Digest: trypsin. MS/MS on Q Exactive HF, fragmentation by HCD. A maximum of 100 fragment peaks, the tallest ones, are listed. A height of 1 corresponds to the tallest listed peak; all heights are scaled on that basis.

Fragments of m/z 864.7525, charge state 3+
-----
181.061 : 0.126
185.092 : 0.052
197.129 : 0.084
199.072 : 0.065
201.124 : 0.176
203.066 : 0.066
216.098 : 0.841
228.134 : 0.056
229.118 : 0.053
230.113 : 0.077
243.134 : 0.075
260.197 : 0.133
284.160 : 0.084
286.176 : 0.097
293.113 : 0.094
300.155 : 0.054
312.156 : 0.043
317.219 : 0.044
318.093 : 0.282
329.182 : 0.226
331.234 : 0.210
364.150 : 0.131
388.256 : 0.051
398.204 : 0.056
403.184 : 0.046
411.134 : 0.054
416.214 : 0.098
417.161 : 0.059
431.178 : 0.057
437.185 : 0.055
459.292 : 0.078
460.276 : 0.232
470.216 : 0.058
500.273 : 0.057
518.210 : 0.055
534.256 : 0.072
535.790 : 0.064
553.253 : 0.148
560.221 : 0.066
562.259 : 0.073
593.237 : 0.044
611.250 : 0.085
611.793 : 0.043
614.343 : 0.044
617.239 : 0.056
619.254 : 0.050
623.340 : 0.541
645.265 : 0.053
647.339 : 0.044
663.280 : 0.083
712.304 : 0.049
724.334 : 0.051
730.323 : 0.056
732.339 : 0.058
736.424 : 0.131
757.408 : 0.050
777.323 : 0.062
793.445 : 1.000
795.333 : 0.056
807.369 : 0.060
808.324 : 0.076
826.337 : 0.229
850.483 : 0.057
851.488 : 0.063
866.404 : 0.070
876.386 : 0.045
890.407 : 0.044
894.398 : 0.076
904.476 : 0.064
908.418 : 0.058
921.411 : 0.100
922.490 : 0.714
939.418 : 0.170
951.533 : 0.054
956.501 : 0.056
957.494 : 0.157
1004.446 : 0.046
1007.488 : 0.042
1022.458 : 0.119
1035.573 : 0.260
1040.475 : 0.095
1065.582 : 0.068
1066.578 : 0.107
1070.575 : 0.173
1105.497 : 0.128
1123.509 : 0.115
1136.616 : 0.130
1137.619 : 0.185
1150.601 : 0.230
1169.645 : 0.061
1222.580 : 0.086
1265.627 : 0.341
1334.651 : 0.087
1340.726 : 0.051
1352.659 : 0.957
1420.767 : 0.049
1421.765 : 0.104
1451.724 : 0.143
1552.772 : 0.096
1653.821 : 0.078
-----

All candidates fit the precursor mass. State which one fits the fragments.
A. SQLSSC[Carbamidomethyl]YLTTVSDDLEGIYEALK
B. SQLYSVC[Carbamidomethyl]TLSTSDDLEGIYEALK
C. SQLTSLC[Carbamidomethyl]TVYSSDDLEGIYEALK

Which one? A, SQLSSC[Carbamidomethyl]YLTTVSDDLEGIYEALK. How many b and y ions does each candidate match? 21 for A, 16 for B and 13 for C.

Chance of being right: 99%
Explained peaks:
* 199.072 = b2-NH3
* 201.124 = LS internal
* 203.066 = SD internal
* 216.098 = b2
* 229.118 = DL internal
* 243.134 = LE internal
* 260.197 = y2
* 293.113 = YE internal
* 300.155 = LEG internal
* 312.156 = b3-NH3
* 318.093 = SDD internal
* 329.182 = b3
* 331.234 = y3
* 364.150 = YEA internal
* 398.204 = b4-H2O
* 403.184 = TVSD internal
* 411.134 = SC[Carbamidomethyl]Y internal
* 416.214 = b4
* 417.161 = VSDD internal
* 431.178 = SDDL internal
* 437.185 = C[Carbamidomethyl]YL internal
* 460.276 = y4
* 623.340 = y5
* 645.265 = b6-H2O
* 663.280 = b6
* 736.424 = y6
* 793.445 = y7
* 808.324 = b7-H2O
* 826.337 = b7
* 904.476 = y8-H2O
* 921.411 = b8-H2O
* 922.490 = y8
* 939.418 = b8
* 1022.458 = b9-H2O
* 1035.573 = y9
* 1040.475 = b9
* 1123.509 = b10-H2O
* 1150.601 = y10
* 1222.580 = b11-H2O
* 1265.627 = y11
* 1334.651 = y12-H2O
* 1352.659 = y12
* 1451.724 = y13
* 1552.772 = y14
* 1653.821 = y15